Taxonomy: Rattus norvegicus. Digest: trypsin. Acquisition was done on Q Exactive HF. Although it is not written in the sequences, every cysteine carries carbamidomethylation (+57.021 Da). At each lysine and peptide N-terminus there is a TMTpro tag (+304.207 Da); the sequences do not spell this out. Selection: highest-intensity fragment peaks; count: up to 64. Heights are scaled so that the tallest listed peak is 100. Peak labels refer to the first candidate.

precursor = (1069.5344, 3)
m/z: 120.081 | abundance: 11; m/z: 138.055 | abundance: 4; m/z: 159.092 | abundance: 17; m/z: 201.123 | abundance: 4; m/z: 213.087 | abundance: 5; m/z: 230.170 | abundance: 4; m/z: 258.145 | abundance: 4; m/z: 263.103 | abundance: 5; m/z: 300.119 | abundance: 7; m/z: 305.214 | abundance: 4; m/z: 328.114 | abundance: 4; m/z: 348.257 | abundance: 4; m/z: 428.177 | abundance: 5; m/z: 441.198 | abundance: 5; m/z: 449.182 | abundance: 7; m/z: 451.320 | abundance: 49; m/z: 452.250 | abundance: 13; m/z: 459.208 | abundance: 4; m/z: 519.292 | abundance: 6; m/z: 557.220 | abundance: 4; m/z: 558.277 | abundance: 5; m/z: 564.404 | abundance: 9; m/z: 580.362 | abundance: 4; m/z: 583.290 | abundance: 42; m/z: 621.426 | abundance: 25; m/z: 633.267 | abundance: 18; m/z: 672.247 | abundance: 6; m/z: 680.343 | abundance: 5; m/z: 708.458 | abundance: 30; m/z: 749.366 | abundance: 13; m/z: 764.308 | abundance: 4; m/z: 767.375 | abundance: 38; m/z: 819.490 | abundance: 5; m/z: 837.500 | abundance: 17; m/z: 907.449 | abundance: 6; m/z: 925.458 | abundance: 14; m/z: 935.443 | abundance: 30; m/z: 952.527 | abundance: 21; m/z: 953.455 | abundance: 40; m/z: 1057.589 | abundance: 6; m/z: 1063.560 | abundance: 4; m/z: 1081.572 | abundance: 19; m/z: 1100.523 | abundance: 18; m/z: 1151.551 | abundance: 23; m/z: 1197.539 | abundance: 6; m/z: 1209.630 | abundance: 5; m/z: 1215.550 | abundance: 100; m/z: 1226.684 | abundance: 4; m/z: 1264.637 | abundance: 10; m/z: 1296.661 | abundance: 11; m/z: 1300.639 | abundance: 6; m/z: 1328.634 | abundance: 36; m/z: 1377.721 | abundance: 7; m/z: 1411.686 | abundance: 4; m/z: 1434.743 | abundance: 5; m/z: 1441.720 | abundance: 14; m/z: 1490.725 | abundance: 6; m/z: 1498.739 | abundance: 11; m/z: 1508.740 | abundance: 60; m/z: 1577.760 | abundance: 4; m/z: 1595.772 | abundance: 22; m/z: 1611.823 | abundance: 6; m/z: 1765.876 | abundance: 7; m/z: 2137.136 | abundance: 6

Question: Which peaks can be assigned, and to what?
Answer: 451.32 y1, 564.40 y2, 621.43 y3, 708.46 y4, 837.50 y5, 952.53 y6, 1081.57 y7, 1209.63 y8, 1296.66 y9, 1411.69 y10, 1508.74 y11, 1595.77 y12, 1765.88 y14, 452.25 b1, 583.29 b2, 680.34 b3, 767.38 b4, 953.46 b5, 1100.52 b6, 1215.55 b7, 1328.63 b8, 1441.72 b9, 1498.74 b10, 1611.82 b11, 819.49 y5-H2O, 1063.56 y7-H2O, 1490.73 y11-H2O, 1577.76 y12-H2O, 519.29 b2-CH4SO, 749.37 b4-H2O, 935.44 b5-H2O, 1151.55 b7-CH4SO, 1197.54 b7-H2O, 1264.64 b8-CH4SO, 1377.72 b9-CH4SO, 1434.74 b10-CH4SO, 925.46 a5, 1300.64 a8, 201.12 internal LS, 213.09 internal PD, 258.15 internal GLS, 263.10 internal FD, 300.12 internal SPD, 428.18 internal PDSQ, 449.18 internal WFD, 557.22 internal PDSQE, 633.27 internal PSWFD, 672.25 internal PDSQED, 120.08 immonium F, 159.09 immonium W, 305.21 tag ion

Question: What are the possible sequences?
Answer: M(ox)MPSWFDIIGLSPDSQEDESGIK (confidence 90%); else MM(ox)PSWFDIIGLSPDSQEDESGIK (confidence 10%)
These differ only in where the modification sits.

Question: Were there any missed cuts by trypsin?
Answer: No site was missed.